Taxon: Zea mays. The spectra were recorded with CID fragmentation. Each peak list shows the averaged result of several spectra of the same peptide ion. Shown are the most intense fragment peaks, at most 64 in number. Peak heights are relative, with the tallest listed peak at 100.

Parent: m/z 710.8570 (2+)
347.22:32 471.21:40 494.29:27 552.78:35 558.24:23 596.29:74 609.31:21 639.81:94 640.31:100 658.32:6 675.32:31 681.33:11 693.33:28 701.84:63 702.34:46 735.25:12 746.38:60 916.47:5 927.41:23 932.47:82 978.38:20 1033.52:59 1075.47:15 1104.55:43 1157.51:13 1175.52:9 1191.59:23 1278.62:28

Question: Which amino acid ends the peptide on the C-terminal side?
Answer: It is lysine (K).

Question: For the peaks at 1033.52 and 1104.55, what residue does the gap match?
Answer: That is a gap of 71.03, so it matches alanine (A) (residue mass 71.04).

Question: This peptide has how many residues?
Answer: Length: 14 residues.

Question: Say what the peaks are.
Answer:
m/z 347.22: y3
m/z 494.29: y4
m/z 609.31: y5
m/z 746.38: y6
m/z 932.47: y8
m/z 1033.52: y9
m/z 1104.55: y10
m/z 552.78: y10++
m/z 1191.59: y11
m/z 596.29: y11++
m/z 1278.62: y12
m/z 639.81: y12++
m/z 675.32: b8
m/z 927.41: b10
m/z 1175.52: b12
m/z 471.21: b6-H2O
m/z 558.24: b7-H2O
m/z 1157.51: b12-H2O
m/z 701.84: p-H2O++
m/z 702.34: p-NH3++
m/z 640.31: y12++ 13C

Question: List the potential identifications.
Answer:
1. AASSATSVHDFTVK, 0.99

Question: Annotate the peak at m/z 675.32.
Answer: m/z 675.32, ion b8, the first 8 residues (AASSATSV), charge 1+.

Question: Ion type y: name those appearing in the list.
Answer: y3, y4, y5, y6, y8, y9, y10, y11 and y12.